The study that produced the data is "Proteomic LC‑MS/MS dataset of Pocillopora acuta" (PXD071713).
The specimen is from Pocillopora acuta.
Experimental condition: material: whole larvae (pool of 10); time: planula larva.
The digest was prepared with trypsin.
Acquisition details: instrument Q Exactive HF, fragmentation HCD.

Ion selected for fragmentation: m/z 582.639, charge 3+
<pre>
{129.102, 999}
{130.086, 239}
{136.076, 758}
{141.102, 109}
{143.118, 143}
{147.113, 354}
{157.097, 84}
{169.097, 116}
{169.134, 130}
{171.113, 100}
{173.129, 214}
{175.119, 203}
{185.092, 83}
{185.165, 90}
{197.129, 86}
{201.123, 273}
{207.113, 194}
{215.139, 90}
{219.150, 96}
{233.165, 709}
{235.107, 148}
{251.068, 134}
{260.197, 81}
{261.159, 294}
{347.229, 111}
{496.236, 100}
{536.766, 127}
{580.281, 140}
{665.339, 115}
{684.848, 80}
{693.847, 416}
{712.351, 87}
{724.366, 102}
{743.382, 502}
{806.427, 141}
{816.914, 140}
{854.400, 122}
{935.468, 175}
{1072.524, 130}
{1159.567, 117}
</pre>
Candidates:
1) IFVGGLSHETTQESLK (confident)
PTMs: none
Theoretical neutral mass: 1744.8996 Da
Intensity explained: 68%
Cleavages seen: 11 of 15
Precursor neutral mass: 1744.895 Da
Fragment annotation:
m/z 129.102: y1-H2O
m/z 233.165: a2
m/z 743.382: y14²⁺
m/z 693.847: y13²⁺
m/z 147.113: y1
m/z 261.159: b2
m/z 201.123: int(LS)
m/z 130.086: y1-NH3
m/z 173.129: int(LS-CO)
m/z 935.468: y8
m/z 143.118: int(GL-CO)
m/z 806.427: y7
m/z 816.914: y15²⁺
m/z 580.281: y10²⁺
m/z 1072.524: y9
m/z 536.766: y9²⁺
m/z 1159.567: y10
m/z 665.339: y12²⁺
m/z 347.229: y3
m/z 171.113: int(GL)
m/z 157.097: int(VG)
m/z 260.197: y2
m/z 684.848: y13-H2O²⁺